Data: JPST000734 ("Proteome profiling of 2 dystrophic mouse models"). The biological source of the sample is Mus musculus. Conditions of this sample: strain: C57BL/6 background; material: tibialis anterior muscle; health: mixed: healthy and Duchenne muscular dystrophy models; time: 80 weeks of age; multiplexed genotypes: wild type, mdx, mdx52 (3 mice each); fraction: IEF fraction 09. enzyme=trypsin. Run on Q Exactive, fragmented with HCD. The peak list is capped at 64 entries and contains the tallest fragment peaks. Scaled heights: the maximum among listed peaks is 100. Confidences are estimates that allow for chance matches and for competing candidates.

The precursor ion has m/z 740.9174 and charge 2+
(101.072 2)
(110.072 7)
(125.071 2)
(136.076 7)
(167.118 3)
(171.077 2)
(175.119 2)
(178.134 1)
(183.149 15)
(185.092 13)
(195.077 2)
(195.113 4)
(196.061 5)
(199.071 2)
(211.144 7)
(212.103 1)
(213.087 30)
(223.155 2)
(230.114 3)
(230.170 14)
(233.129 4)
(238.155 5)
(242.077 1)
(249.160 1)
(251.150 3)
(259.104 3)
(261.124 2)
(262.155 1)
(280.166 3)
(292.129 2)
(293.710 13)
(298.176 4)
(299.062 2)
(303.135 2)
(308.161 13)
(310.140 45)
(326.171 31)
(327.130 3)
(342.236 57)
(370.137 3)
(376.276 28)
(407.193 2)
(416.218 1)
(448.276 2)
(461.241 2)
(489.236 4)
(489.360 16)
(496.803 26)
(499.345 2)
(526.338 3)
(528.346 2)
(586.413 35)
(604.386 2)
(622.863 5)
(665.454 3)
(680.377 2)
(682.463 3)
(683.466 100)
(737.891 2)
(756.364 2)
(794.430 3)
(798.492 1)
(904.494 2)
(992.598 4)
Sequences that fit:
#1 DPIYPPDPPIK(+229.16) [very high]
Monoisotopic mass: 1479.8176 Da
Explained intensity: 73%
Precursor neutral mass: 1479.820 Da
Peak annotations:
376.28: y1
489.36: y2
586.41: y3
683.47: y4
798.49: y5
448.28: y6²⁺
992.60: y7
496.80: y7²⁺
213.09: b2
326.17: b3
489.24: b4
665.45: y4-H2O
195.08: b2-H2O
308.16: b3-H2O
185.09: a2
298.18: a3
461.24: a4
167.12: int. PP-CO
183.15: int. PI-CO
195.11: int. PP
211.14: int. PI
233.13: int. YP-CO
261.12: int. YP
310.14: int. PPD
407.19: int. PPDP
136.08: immonium Y
230.17: cleaved tag